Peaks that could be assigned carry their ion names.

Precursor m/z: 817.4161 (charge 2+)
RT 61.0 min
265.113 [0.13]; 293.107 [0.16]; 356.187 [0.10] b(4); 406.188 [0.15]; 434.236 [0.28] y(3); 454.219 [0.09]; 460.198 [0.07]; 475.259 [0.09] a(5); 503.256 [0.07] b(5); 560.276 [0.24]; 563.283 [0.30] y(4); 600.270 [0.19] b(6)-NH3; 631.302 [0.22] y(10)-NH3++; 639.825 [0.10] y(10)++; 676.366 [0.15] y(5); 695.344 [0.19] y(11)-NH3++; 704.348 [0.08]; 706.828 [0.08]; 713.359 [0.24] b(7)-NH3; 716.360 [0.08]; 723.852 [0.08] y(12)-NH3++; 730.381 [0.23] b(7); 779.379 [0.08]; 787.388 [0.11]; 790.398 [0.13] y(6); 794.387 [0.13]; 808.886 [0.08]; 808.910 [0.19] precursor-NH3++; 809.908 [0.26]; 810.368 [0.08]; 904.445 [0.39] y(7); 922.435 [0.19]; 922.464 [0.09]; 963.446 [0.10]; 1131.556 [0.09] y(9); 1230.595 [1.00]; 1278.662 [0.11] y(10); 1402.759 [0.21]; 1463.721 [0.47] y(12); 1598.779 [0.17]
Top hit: AVGQFNINNLEWTK
Probability: 0.99
Not ruled out: none
Modifications: none; Chemical formula: C74H112N20O22; Calculated monoisotopic mass: 1632.8260 Da; Explained intensity: 50%; Backbone bonds with an ion: 8 of 13; Measured neutral mass: 1632.818 Da; Peptide ends: one end was not made by the enzyme

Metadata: The proteins were cleaved with trypsin.